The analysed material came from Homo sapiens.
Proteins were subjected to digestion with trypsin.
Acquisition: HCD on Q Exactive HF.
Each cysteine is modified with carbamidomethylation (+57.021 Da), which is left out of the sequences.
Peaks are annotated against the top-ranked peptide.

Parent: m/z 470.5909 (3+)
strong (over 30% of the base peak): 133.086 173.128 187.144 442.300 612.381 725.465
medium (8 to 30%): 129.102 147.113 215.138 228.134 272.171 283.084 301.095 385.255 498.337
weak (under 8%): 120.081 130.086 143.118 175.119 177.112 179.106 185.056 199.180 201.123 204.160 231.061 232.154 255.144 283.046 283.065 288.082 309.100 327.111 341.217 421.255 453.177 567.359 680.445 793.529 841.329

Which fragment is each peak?
- 147.113: y1
- 187.144: y3²⁺
- 567.359: y5
- 680.445: y6
- 793.529: y7
- 201.123: b2
- 129.102: y1-H2O
- 130.086: y1-NH3
- 173.128: a2
- 288.082: int DDG
- 421.255: int LLHG

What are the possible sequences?
SIDDGELLHGILK [confident]

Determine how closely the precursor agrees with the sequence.
With a calculated m/z of 470.5927, the error comes to -3.8 ppm.

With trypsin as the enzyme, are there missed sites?
Zero.

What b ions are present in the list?
b2.

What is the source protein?
E3 ubiquitin-protein ligase listerin (LTN1, O94822), residues 1179 to 1191.